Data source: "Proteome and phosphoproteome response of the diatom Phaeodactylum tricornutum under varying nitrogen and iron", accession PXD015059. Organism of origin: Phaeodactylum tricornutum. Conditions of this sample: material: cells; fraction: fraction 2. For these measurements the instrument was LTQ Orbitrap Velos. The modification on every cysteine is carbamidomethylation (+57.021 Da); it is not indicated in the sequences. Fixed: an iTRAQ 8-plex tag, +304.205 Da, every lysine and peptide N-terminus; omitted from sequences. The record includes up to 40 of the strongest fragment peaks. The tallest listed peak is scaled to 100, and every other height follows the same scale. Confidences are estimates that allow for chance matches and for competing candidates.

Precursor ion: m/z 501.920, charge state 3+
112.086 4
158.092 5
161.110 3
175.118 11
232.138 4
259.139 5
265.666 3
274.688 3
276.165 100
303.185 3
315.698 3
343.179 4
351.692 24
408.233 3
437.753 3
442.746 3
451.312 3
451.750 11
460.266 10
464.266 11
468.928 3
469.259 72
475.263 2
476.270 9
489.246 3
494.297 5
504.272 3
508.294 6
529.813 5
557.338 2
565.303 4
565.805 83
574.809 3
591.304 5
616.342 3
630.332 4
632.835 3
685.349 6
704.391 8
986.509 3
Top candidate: S(+79.97)RGDLSLDTR (confidence 0.99)
Mods: phosphorylation on S1
Elemental formula: C51[13C]7H103N19[15N]O24P
Intensity explained: 79%
Cleavages seen: 6 of 9
Precursor neutral mass: 1502.738 Da
Order not shown by the fragments: S1-G3, L7-D8
Assigned peaks:
- immonium R-NH3, 112.086
- y1-NH3, 158.092
- y1, 175.118
- y2-NH3, 259.139
- b2-H3PO4^2+, 265.666
- y2, 276.165
- b3^2+, 343.179
- b4-H3PO4^2+, 351.692
- b5-H3PO4^2+, 408.233
- b6-H3PO4^2+, 451.750
- precursor-H3PO4^3+, 469.259
- y4, 504.272
- b7-H3PO4^2+, 508.294
- b8-H3PO4^2+, 565.805
- y5, 591.304
- b9-H3PO4^2+, 616.342
- b3, 685.349
- y6, 704.391